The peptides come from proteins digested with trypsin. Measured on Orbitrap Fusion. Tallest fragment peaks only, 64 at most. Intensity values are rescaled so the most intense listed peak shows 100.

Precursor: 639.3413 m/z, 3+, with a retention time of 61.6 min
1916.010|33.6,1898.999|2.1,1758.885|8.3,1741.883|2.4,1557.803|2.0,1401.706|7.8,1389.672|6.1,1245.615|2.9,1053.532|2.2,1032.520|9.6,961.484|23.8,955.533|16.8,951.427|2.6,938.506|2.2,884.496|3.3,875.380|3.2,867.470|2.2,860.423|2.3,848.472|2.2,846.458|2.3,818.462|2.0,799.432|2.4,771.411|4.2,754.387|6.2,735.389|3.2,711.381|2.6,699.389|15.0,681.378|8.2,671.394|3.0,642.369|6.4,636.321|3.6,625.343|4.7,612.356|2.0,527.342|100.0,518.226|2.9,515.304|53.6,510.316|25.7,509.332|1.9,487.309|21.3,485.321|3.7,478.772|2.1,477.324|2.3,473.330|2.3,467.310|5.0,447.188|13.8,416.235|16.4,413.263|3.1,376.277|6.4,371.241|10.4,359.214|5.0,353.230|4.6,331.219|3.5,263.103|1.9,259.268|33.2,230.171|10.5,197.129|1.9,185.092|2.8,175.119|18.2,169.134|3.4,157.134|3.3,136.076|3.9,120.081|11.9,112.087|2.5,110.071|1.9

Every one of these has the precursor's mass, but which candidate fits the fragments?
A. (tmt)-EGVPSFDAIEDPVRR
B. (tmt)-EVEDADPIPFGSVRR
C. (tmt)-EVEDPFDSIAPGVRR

A ((tmt)-EGVPSFDAIEDPVRR).

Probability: 99%
Marked peaks:
175.119: y1 +R
331.219: y2 +R
527.342: y4 +PV
642.369: y5 +D
771.411: y6 +E
884.496: y7 +I
955.533: y8 +A
1401.706: y12
1557.803: y14 +GV
359.214: b1 +(tmt)-E
416.235: b2 +G
515.304: b3 +V
612.356: b4 +P
699.389: b5 +S
846.458: b6 +F
961.484: b7 +D
1032.520: b8 +A
1389.672: b11 +IED
1741.883: b14 +PVR
413.263: y3-NH3
509.332: y4-H2O
510.316: y4-NH3
625.343: y5-NH3
754.387: y6-NH3
867.470: y7-NH3
938.506: y8-NH3
1053.532: y9-NH3
681.378: b5-H2O
487.309: a3
671.394: a5
818.462: a6
1916.010: precursor
169.134: int VP-CO
185.092: int PS
197.129: int VP
263.103: int FD
353.230: int PVR
447.188: int PSFD
518.226: int PSFDA
112.087: R-NH3 immonium
120.081: F immonium
230.171: cleaved tag